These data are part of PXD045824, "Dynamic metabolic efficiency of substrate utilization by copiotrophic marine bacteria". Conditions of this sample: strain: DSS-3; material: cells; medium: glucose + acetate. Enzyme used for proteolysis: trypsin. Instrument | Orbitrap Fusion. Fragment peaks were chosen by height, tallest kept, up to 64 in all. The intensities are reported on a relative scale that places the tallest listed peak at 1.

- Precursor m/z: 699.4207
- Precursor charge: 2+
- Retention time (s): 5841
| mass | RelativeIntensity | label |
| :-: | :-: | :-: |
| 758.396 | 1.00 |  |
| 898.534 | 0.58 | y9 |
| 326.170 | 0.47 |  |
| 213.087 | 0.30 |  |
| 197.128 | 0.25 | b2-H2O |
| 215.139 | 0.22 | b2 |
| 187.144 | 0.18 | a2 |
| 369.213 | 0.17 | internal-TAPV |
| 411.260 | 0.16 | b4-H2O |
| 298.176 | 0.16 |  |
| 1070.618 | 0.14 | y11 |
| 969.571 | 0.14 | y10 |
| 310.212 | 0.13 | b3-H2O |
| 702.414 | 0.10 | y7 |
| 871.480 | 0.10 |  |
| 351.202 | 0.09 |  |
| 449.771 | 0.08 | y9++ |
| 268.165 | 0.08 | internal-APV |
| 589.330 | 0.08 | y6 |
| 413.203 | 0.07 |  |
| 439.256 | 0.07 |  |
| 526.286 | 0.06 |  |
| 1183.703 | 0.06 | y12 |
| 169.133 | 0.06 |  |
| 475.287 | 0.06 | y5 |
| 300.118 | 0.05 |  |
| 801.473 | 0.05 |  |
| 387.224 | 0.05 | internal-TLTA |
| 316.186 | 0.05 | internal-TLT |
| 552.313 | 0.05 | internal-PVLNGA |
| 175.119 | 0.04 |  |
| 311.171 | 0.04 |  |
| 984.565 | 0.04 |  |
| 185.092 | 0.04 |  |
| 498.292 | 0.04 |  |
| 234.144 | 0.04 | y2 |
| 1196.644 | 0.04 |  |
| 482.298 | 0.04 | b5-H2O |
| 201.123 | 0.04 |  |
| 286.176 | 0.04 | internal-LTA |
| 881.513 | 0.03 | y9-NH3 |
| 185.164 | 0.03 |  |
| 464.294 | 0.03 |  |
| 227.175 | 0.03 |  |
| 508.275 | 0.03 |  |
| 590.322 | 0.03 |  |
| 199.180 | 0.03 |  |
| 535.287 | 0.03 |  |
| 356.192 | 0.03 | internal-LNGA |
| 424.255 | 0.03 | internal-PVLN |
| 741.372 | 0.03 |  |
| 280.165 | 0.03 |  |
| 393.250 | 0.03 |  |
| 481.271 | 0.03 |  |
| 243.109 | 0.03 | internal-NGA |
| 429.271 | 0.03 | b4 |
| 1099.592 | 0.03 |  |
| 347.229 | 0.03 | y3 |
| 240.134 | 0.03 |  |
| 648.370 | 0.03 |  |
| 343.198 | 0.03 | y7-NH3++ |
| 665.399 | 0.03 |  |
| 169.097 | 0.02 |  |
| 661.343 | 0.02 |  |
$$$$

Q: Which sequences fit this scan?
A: ITLTAPVLNGALSK
Reliability: 99%
Probably mixed in: LSPDLIPAAAMAAR (2+, m/z 698.88): y1 = 175.119, b2 = 201.123, b3 = 298.176, b4 = 413.203, b5 = 526.286, y7 = 661.343, y8 = 758.396, y9 = 871.480, y10 = 984.565, y11 = 1099.592, y12 = 1196.644